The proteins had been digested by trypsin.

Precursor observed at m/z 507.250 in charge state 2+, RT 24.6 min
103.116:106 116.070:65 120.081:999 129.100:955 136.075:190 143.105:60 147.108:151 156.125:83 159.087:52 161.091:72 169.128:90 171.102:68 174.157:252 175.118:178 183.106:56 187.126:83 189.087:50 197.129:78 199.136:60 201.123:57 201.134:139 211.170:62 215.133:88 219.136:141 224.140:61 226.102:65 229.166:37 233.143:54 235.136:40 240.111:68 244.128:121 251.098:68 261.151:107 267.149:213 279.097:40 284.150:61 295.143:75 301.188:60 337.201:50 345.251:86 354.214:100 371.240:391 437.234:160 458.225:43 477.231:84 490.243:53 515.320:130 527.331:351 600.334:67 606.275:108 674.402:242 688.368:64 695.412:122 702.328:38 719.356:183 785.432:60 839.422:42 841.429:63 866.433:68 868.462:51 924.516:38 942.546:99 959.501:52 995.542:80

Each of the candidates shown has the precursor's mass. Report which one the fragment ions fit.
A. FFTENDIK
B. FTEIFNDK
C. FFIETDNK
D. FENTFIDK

FFIETDNK, listed as C. Matched b and y ions per candidate: 3 for A, 1 for B, 6 for C and 1 for D.

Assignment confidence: high, 99%
Fragment assignments: 120.081 imm. F | 244.128 y2-NH3 | 261.151 y2 | 267.149 a2 | 295.143 b2 | 477.231 y4 | 606.275 y5 | 702.328 y6-NH3 | 719.356 y6 | 866.433 y7